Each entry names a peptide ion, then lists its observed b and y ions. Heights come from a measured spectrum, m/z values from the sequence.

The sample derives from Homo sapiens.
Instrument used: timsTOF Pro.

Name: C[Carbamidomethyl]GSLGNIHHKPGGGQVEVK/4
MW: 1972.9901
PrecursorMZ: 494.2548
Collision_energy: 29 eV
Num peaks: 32
218.059 46 b2
246.181 39 y2
305.091 60 b3
375.224 51 y3
387.211 7 y8^2
418.175 26 b4
420.195 30 b8^2
435.738 52 y9^2
474.292 63 y4
475.197 34 b5
499.785 26 y10^2
568.315 37 y11^2
589.240 30 b6
601.298 16 b11^2
602.351 51 y5
636.844 100 y12^2
659.372 20 y6
686.831 33 b14^2
693.386 37 y13^2
702.324 29 b7
716.394 37 y7
750.860 54 b15^2
773.415 62 y8
778.918 44 y15^2
800.394 25 b16^2
835.460 31 y16^2
839.383 29 b8
870.468 98 y9
998.563 29 y10
1104.537 26 b10
1135.622 14 y11
1272.681 25 y12

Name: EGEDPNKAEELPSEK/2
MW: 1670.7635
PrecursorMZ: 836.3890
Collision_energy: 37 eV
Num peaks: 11
363.187 51 y3
460.240 38 y4
573.324 55 y5
642.237 31 b6
770.332 59 b7
902.447 100 y8
1030.542 28 y9
1099.454 26 b10
1212.538 51 b11
1356.664 12 y12
1396.623 28 b13

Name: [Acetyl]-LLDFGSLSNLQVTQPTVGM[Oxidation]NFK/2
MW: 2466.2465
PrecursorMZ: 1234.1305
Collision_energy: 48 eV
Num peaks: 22
294.181 61 y2
384.213 96 b3
408.224 56 y3
531.281 94 b4
555.260 72 y4
588.303 38 b5
612.281 100 y5
675.335 52 b6
711.349 55 y6
788.419 46 b7
875.451 57 b8
909.450 95 y8
989.494 33 b9
1037.508 46 y9
1102.578 33 b10
1138.556 12 y10
1230.636 30 b11
1237.625 66 y11
1329.705 26 b12
1430.753 62 b13
1558.811 12 b14
1679.842 54 y15

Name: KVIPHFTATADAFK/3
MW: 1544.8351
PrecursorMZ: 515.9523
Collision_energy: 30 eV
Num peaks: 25
276.145 54 y5^2
288.187 61 b5^2
294.181 89 y2
341.255 58 b3
365.218 61 y3
438.307 51 b4
447.763 47 b8^2
480.245 46 y4
486.245 57 y9^2
498.287 41 b9^2
551.282 38 y5
554.775 81 y10^2
575.366 79 b5
591.319 8 b11^2
603.301 47 y11^2
652.330 74 y6
659.843 48 y12^2
700.372 22 b13^2
722.435 25 b6
723.367 100 y7
823.482 53 b7
824.415 57 y8
971.483 62 y9
1108.542 30 y10
1205.595 20 y11

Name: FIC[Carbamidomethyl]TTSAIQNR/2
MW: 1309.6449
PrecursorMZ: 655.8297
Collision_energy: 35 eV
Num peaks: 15
261.160 42 b2
289.162 45 y2
417.220 50 y3
421.190 47 b3
522.238 29 b4
530.305 90 y4
601.342 46 y5
623.286 40 b5
688.374 98 y6
781.355 36 b7
789.421 66 y7
890.469 100 y8
894.439 30 b8
1022.498 16 b9
1050.500 81 y9

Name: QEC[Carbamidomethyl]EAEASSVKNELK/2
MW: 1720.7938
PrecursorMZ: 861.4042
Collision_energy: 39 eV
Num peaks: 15
258.108 31 b2
260.197 43 y2
389.239 44 y3
418.139 56 b3
503.282 100 y4
547.182 37 b4
618.219 70 b5
631.377 24 y5
747.261 40 b6
817.478 37 y7
904.510 64 y8
975.547 23 y9
1104.589 22 y10
1304.669 10 y12
1464.700 21 y13

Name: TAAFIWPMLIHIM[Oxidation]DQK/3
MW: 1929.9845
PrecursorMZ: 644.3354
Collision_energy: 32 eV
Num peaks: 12
244.129 94 b3
391.198 21 b4
394.192 60 y6^2
537.234 68 y4
572.796 58 y9^2
621.323 10 y10^2
650.318 67 y5
690.361 36 b6
714.362 100 y11^2
787.377 43 y6
1144.585 39 y9
1241.638 22 y10

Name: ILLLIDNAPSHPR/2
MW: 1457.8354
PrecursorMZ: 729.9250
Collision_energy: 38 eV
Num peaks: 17
227.175 69 b2
272.172 73 y2
340.259 57 b3
409.231 53 y3
453.344 61 b4
496.263 16 y4
566.428 17 b5
593.315 100 y5
664.353 42 y6
681.455 32 b6
778.395 42 y7
866.535 66 b8
893.422 55 y8
1006.506 18 y9
1119.591 55 y10
1232.675 9 y11
1345.759 45 y12